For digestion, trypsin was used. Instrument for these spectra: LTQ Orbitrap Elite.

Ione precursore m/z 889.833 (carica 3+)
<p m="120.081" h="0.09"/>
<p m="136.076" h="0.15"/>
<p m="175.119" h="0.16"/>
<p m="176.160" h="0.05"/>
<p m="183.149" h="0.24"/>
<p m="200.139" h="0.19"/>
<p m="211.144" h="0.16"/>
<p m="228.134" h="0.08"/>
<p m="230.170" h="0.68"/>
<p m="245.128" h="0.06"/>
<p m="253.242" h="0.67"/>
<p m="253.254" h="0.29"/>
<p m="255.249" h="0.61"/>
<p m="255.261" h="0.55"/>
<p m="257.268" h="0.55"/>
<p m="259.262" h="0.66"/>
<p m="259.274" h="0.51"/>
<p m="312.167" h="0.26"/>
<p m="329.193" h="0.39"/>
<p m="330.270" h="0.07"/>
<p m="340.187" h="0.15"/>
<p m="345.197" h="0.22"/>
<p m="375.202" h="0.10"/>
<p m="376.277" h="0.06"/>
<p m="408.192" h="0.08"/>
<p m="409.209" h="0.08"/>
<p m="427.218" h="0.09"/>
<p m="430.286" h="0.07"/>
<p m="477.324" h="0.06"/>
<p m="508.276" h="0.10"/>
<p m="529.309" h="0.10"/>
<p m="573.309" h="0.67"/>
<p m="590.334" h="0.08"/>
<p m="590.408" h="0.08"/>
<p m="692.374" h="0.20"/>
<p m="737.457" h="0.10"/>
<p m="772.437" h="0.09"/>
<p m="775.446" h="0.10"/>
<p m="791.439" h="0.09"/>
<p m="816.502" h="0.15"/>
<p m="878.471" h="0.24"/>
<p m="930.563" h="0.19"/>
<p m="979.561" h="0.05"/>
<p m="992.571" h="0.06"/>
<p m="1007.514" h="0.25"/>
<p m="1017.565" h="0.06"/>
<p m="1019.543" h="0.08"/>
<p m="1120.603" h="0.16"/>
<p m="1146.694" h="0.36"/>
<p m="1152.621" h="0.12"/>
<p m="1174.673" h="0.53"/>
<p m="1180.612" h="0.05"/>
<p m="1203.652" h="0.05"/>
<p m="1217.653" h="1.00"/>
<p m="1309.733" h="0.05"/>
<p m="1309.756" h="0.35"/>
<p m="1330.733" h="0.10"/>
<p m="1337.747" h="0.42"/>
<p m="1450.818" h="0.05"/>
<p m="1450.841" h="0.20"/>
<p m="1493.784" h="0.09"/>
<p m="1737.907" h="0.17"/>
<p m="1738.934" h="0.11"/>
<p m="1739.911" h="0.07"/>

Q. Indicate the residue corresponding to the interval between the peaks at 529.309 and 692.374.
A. Spacing 163.065 -> tyrosine (Y), residue mass 163.063.

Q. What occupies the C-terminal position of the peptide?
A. R, arginine.

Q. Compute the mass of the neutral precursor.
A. 2666.477 Da, which is the difference m/z − 1.00728 multiplied by 3.

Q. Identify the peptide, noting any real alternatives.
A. [TMT6plex]-DLDK[TMT6plex]PFYLPIESVYSIPGR
Chance of being right: 99%

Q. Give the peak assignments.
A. Imm-F at 120.081; Imm-Y at 136.076; y1 at 175.119; LP-28 internal at 183.149; LP internal at 211.144; intact tag at 230.170; PF internal at 245.128; y3-17 at 312.167; y3 at 329.193; PIE internal at 340.187; b1 at 345.197; PFY internal at 408.192; PIES internal at 427.218; a2 at 430.286; y5 at 529.309; b3 at 573.309; y6 at 692.374; y7 at 791.439; y8 at 878.471; b4 at 930.563; b13-18^2 at 979.561; y9 at 1007.514; y10 at 1120.603; a6 at 1146.694; b6 at 1174.673; y11 at 1217.653; a7 at 1309.756; y12 at 1330.733; b7 at 1337.747; b8 at 1450.841; y13 at 1493.784; y15 at 1737.907

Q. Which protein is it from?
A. Elongation factor Tu, mitochondrial (MGAL_10B052720, A0A8B6EGY0), residues 247 to 265.

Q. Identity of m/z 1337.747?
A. m/z 1337.747: b7, the first 7 residues (DLDKPFY), charge 1+.

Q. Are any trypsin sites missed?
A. No site was missed.